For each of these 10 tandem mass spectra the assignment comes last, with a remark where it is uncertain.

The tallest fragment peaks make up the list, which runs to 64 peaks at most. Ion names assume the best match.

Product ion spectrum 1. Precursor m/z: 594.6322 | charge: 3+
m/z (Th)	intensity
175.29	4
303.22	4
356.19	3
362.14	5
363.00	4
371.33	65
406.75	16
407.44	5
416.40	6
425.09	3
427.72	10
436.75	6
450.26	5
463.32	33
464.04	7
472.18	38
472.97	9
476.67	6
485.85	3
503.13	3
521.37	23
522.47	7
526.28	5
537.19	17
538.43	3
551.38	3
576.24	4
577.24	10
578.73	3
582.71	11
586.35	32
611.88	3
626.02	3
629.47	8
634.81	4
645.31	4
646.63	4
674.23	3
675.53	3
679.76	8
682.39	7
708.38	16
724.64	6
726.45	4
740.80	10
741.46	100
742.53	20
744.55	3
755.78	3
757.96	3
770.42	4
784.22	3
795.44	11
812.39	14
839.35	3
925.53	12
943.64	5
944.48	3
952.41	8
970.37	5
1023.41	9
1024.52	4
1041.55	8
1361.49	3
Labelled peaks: 175.29 = y1+ +R | 303.22 = y2+ +Q | 416.40 = y3+ +L | 741.46 = y6+ +PEV | 371.33 = y6++ | 812.39 = y7+ +A | 406.75 = y7++ | 925.53 = y8+ +I | 463.32 = y8++ | 708.38 = y13++ | 425.09 = b4+ | 526.28 = b5+ +T | 970.37 = b9+ | 485.85 = b9++ | 1041.55 = b10+ +A | 521.37 = b10++ | 740.80 = b14++ | 839.35 = b8-H2O+ | 952.41 = b9-H2O+ | 436.75 = b9-H3PO4++ | 943.64 = b10-H3PO4+ | 1023.41 = b10-H2O+ | 472.18 = b10-H3PO4++ | 795.44 = y7-NH3+ or b15-H2O++ | 742.53 = y6+ isotope | 944.48 = b10-H3PO4+ isotope | 1024.52 = b10-H2O+ isotope
Best hit: S(ph)TVGTPAYIAPEVLQR
Certainty: 0.60
Close rivals: ST(ph)VGTPAYIAPEVLQR (prob. 0.35)

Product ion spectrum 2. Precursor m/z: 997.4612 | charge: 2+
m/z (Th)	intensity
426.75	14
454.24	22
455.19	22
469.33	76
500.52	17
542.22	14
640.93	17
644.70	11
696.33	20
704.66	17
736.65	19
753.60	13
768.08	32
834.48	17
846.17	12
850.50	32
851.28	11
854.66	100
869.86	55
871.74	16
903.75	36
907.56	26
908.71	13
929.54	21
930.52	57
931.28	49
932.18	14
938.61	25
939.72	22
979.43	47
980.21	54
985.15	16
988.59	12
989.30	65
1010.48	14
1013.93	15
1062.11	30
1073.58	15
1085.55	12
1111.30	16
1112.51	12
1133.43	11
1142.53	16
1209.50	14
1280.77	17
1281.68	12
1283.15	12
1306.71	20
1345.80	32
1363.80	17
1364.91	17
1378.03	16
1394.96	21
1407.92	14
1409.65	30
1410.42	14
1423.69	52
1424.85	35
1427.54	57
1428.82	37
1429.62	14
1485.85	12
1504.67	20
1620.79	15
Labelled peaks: 834.48 = y8+ | 1062.11 = y12+ | 1209.50 = y13+ +M(ox) | 640.93 = y14++ +A | 1620.79 = y18+ | 989.30 = b12+ | 1427.54 = b18+ | 850.50 = y10-H3PO4+ | 454.24 = y11-H3PO4++ | 1111.30 = y13-H3PO4+ | 1423.69 = y17-H3PO4+ | 696.33 = b9-H2O+ | 1142.53 = b15-H2O+ | 1409.65 = b18-H2O+ | 988.59 = prec-H2O++ | 1424.85 = y17-H3PO4+ isotope
Best hit: SAGTGVGALAM(ox)GGGGPGIGPAS(ph)R
Certainty: 0.90

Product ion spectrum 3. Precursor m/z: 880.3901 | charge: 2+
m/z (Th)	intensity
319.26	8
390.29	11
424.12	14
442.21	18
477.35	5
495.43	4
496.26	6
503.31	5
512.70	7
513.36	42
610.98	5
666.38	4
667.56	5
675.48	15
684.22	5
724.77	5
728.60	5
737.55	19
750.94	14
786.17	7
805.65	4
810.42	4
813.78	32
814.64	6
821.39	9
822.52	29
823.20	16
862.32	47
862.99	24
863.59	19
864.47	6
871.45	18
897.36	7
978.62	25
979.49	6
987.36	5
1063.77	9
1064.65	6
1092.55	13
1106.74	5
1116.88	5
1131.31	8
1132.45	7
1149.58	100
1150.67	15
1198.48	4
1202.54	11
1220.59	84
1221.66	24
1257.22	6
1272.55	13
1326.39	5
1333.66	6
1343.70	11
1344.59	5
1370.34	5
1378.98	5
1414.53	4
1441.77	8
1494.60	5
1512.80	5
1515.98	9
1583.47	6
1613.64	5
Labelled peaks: 319.26 = y3+ +ATK | 390.29 = y4+ +A | 503.31 = y5+ +L | 675.48 = y7+ +GD | 863.59 = y9+ +ST | 978.62 = y10+ +D | 1092.55 = y11+ +N | 1149.58 = y12+ +G | 1220.59 = y13+ +A | 610.98 = y13++ | 1333.66 = y14+ +I | 667.56 = y14++ | 750.94 = y15++ +S(ph) | 897.36 = b9+ | 1441.77 = b15+ | 1512.80 = b16+ +A | 1613.64 = b17+ +T | 1202.54 = y13-H2O+ | 737.55 = y16-H3PO4++ | 442.21 = b5-H3PO4+ | 513.36 = b6-H3PO4+ | 684.22 = b8-H3PO4+ | 987.36 = b11-H3PO4+ | 1272.55 = b14-H3PO4+ | 1343.70 = b15-H3PO4+ | 1414.53 = b16-H3PO4+ | 1494.60 = b16-H2O+ | 1515.98 = b17-H3PO4+ | 871.45 = prec-H2O++ | 864.47 = y9+ isotope | 979.49 = y10+ isotope | 1150.67 = y12+ isotope | 1221.66 = y13+ isotope | 1344.59 = b15-H3PO4+ isotope
Best hit: STAS(ph)IAGNDSTGDLAATK
Certainty: 0.80
Close rivals: ST(ph)ASIAGNDSTGDLAATK (prob. 0.10); S(ph)TASIAGNDSTGDLAATK (prob. 0.05)

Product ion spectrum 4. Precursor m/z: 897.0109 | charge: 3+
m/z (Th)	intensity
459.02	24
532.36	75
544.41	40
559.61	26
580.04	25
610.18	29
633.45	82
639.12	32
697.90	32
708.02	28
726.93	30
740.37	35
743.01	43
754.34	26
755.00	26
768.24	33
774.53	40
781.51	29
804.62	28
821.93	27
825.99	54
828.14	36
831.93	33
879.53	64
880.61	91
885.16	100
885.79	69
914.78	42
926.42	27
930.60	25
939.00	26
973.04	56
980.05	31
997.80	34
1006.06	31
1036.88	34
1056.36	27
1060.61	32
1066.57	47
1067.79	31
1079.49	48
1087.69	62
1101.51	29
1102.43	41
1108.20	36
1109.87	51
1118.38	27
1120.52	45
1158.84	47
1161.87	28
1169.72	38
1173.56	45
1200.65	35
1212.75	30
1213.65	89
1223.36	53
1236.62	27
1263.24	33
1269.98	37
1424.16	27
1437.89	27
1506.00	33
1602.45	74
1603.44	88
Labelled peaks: 532.36 = y5+ | 633.45 = y6+ +T | 1087.69 = y10+ | 544.41 = y10++ | 580.04 = y11++ +A | 1118.38 = y20++ | 914.78 = b16++ | 1079.49 = b19++ +EVT | 1108.20 = b20++ +G | 930.60 = b17-H3PO4++ | 1173.56 = b22-H3PO4++ | 1213.65 = b22-H2O++ | 1158.84 = b21++ or y11+
Best hit: QPVEPAS(ph)DDS(ph)DDDAPEEVTGTQAR
Certainty: 0.60

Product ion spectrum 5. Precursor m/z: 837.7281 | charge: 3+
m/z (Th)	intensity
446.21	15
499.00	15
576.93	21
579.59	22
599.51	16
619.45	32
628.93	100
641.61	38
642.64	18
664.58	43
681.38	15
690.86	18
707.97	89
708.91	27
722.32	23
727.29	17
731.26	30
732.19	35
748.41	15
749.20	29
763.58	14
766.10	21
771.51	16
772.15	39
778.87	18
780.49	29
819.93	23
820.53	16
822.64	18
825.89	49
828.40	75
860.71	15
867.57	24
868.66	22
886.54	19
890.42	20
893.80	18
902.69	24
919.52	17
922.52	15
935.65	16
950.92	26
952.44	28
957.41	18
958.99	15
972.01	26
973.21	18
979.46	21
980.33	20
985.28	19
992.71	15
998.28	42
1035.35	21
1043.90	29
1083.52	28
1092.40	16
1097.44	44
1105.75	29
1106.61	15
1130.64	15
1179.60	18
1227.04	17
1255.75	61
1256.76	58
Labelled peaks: 664.58 = y13++ | 707.97 = y14++ +S | 1092.40 = y23++ | 828.40 = b9+ | 998.28 = b11+ +GL | 1097.44 = b12+ +V | 1255.75 = b14+ +SA | 446.21 = y4-NH3+ | 619.45 = b14-H2O++ | 919.52 = b21-H3PO4++ | 1043.90 = y22++ or y23-H3PO4++ | 1083.52 = b24-H3PO4++ or y23-H2O++
Best hit: AQQPSSSAAGLVSAPSTS(ph)GNGLQSTK
Certainty: 0.35
Close rivals: AQQPSSSAAGLVSAPS(ph)TSGNGLQSTK (prob. 0.25); AQQPSSSAAGLVSAPST(ph)SGNGLQSTK (prob. 0.20); AQQPSSSAAGLVSAPSTSGNGLQS(ph)TK (prob. 0.05)

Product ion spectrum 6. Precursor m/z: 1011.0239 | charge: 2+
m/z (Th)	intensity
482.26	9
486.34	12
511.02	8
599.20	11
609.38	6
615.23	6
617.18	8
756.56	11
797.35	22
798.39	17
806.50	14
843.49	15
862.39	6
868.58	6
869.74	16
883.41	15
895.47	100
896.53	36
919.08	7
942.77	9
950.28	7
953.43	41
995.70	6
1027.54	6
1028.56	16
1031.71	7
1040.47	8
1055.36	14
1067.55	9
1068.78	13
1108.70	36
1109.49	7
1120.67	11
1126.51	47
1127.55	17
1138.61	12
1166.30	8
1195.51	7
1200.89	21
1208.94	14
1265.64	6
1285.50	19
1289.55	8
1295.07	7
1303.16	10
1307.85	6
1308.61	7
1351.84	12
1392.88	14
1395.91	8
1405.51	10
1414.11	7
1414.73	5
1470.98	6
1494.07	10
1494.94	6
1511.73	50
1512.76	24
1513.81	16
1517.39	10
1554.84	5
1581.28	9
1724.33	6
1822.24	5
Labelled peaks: 486.34 = y4+ | 599.20 = y5+ +L | 895.47 = y9+ | 1067.55 = y11+ +TA | 1138.61 = y12+ +A | 1285.50 = y13+ +F | 1414.73 = y14+ +E | 1511.73 = y15+ +P | 756.56 = y15++ | 862.39 = y17++ +LV | 919.08 = y18++ +I | 883.41 = b8+ | 1126.51 = b11+ +ATA | 1351.84 = b14+ +PGA | 797.35 = y9-H3PO4+ | 868.58 = y10-H3PO4+ | 1040.47 = y12-H3PO4+ | 1120.67 = y12-H2O+ | 1108.70 = b11-H2O+ | 482.26 = a5+ | 1027.54 = a10+ | 896.53 = y9+ isotope | 1127.55 = b11+ isotope
Best hit: ALILVPEFATAPGAALS(ph)SGR
Certainty: 0.50
Close rivals: ALILVPEFATAPGAALSS(ph)GR (prob. 0.45)

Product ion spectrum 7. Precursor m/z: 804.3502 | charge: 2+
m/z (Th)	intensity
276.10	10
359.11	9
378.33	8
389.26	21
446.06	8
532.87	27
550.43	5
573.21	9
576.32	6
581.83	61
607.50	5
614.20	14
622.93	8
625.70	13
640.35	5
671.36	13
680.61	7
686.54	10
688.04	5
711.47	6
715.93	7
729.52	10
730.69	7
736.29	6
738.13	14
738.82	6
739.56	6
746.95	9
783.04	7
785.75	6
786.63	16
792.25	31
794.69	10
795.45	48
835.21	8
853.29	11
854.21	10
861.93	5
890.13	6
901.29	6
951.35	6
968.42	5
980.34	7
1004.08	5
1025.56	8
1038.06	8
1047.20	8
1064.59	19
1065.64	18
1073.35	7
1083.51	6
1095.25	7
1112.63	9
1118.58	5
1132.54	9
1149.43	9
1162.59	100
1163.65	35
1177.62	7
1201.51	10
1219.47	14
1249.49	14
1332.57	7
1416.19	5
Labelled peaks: 276.10 = y2+ +TR | 389.26 = y3+ +L | 686.54 = y6+ +PTV | 853.29 = y7+ +S(ph) | 968.42 = y8+ +D | 1162.59 = y10+ +PP | 581.83 = y10++ | 1249.49 = y11+ +S | 625.70 = y11++ | 359.11 = b3+ +NDE | 446.06 = b4+ +S | 640.35 = b6+ +PP | 1219.47 = b11+ | 1332.57 = b12+ +L | 378.33 = y7-H3PO4++ | 951.35 = y8-NH3+ | 1064.59 = y10-H3PO4+ | 532.87 = y10-H3PO4++ | 576.32 = y11-H3PO4++ | 1201.51 = b11-H2O+ | 795.45 = prec-H2O++ | 1163.65 = y10+ isotope
Best hit: NDESPPDS(ph)PTVLTR
Certainty: 0.98

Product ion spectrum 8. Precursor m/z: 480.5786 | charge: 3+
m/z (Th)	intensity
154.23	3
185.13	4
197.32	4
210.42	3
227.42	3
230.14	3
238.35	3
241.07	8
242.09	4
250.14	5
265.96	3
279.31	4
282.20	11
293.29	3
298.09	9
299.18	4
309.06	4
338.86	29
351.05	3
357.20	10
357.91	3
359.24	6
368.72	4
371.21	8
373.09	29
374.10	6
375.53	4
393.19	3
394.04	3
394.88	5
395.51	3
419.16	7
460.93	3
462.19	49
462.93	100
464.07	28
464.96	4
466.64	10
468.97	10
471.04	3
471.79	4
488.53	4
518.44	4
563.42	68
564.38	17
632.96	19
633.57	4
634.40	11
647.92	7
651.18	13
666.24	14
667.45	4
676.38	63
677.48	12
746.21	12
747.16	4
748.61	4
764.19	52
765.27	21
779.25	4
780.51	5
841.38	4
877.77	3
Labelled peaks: 563.42 = y5+ | 282.20 = y5++ | 676.38 = y6+ +I | 338.86 = y6++ | 651.18 = b6+ | 764.19 = b7+ +L | 351.05 = b4-H3PO4+ | 666.24 = b7-H3PO4+ | 746.21 = b7-H2O+ | 564.38 = y5+ isotope | 677.48 = y6+ isotope | 747.16 = b7-H2O+ isotope | 765.27 = b7+ isotope
Best hit: APS(ph)ITTLIVDAMK
Certainty: 0.60
Close rivals: APSIT(ph)TLIVDAMK (prob. 0.35)

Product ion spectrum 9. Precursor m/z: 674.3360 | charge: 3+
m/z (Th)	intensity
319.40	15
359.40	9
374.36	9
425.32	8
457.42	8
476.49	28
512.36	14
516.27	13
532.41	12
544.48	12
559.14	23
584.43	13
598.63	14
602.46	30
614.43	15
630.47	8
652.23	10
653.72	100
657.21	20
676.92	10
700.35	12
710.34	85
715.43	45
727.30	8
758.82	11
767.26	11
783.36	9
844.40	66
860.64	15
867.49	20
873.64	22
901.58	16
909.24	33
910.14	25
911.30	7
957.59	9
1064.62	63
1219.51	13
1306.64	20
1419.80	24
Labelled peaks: 602.46 = y6+ | 715.43 = y7+ +L | 844.40 = y8+ +E | 957.59 = y9+ +L | 710.34 = b7+ | 1064.62 = b11+ | 1306.64 = b13+ +LE | 653.72 = b13++ | 1419.80 = b14+ +L | 758.82 = b15++ +P | 909.24 = b18++ +TAE | 584.43 = y6-H2O+ | 867.49 = b10-H3PO4+ | 860.64 = b18-H3PO4++
Best hit: S(ph)NSGGNLLAAVLELPTAEGK
Certainty: 0.45
Close rivals: SNS(ph)GGNLLAAVLELPTAEGK (prob. 0.45)

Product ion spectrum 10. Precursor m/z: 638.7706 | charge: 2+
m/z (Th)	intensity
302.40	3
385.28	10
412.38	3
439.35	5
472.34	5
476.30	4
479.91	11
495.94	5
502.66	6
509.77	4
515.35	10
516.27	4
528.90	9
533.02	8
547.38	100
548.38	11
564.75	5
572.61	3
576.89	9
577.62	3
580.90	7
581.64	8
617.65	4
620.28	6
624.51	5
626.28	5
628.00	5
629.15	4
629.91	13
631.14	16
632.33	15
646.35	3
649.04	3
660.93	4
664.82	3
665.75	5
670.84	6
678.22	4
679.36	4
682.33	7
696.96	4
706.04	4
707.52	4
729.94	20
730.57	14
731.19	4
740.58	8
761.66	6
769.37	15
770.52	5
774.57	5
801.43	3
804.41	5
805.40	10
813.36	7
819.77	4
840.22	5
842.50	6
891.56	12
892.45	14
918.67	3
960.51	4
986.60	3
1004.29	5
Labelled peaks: 547.38 = y5+ | 646.35 = y6+ +V | 528.90 = y10++ | 631.14 = b6+ | 801.43 = y8-NH3+ | 479.91 = y10-H3PO4++ | 629.91 = prec-H2O++ | 548.38 = y5+ isotope
Best hit: GYAS(ph)GDVPGFAR
Certainty: 0.85

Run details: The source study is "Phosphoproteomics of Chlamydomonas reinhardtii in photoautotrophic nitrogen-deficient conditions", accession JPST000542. Protein cleavage by trypsin. Data acquired on LTQ Orbitrap. Fragments were measured at unit resolution, so match them within 0.5 m/z.